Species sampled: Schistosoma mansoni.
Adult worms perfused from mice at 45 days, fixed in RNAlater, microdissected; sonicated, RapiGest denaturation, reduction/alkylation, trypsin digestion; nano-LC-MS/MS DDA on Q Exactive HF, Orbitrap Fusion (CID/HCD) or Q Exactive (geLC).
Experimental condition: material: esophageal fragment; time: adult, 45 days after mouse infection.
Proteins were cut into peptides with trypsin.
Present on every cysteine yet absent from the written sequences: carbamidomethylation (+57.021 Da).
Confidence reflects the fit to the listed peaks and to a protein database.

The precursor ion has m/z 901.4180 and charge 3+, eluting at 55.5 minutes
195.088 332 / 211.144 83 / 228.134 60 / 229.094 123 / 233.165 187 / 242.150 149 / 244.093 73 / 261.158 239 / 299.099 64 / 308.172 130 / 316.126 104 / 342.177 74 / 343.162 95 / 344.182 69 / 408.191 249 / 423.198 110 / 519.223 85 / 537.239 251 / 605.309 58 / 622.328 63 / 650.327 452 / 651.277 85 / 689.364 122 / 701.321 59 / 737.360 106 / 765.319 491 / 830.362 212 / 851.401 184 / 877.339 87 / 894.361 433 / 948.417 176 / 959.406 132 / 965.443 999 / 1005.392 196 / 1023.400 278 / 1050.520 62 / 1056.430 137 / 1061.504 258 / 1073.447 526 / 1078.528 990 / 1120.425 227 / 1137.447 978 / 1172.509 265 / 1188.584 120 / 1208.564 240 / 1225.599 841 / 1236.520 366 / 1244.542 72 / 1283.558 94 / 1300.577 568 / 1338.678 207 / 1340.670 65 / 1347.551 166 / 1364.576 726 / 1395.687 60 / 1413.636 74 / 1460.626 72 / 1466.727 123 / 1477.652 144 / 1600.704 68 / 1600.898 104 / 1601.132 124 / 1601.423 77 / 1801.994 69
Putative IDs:
1. GHLDNISNNLFIGAVNEENNEM[Oxidation]NK, secure, 99%
Mods: oxidation on M22
Formula: C112H176N34O42S
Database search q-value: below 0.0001
Order taken from the database: G1-H2, G13-A14, N20-E21, N23-K24
Peaks accounted for:
| m/z | ion |
|---|---|
| 965.443 | b9 |
| 1078.528 | b10 |
| 1137.447 | y9 |
| 1225.599 | b11 |
| 1364.576 | y12 |
| 1300.577 | y12-CH4SO |
| 1073.447 | y9-CH4SO |
| 765.319 | y6 |
| 650.327 | b6 |
| 894.361 | y7 |
| 1236.520 | y10 |
| 195.088 | b2 |
| 1023.400 | y8 |
| 1061.504 | b10-NH3 |
| 537.239 | b5 |
| 408.191 | y3 |
| 1208.564 | b11-NH3 |
| 261.158 | y2 |
| 1120.425 | y9-NH3 |
| 830.362 | y7-CH4SO |
| 1338.678 | b12 |
| 1005.392 | y8-H2O |
| 851.401 | b8 |
| 948.417 | b9-NH3 |
| 1347.551 | y12-NH3 |
| 242.150 | IGA internal |
| 1477.652 | y13 |
| 959.406 | y8-CH4SO |
| 308.172 | b3 |
| 229.094 | NN internal |
| 1466.727 | b14 |
| 423.198 | b4 |
| 737.360 | b7 |
| 316.126 | SNN internal |
| 343.162 | LDN internal |
| 877.339 | y7-NH3 |
| 519.223 | y4-H2O |
| 651.277 | y5 |
| 342.177 | NNL internal |
| 244.093 | NE internal |
| 1460.626 | y13-NH3 |
| 622.328 | a6 |
| 228.134 | NI internal |
| 701.321 | y6-CH4SO |